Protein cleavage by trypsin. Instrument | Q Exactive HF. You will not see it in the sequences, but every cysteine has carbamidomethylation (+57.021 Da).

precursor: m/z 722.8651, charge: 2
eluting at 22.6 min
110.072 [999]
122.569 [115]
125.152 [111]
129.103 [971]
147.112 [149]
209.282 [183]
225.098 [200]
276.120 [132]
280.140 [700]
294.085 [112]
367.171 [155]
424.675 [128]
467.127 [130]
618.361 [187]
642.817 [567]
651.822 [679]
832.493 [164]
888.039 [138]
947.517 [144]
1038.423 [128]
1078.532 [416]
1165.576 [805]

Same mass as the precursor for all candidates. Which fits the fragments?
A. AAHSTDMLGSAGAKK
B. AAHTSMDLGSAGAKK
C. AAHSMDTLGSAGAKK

AAHSMDTLGSAGAKK (C). The b and y ion matches total 6 for A, 5 for B and 8 for C.

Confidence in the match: near certain
Ion assignments:
y1: 147.11
y7: 618.36
y9: 832.49
y10: 947.52
y12: 1165.58
y13++: 651.82
b3: 280.14
b4: 367.17
y1-H2O: 129.10
y13-H2O++: 642.82
int(HS): 225.10
imm. H: 110.07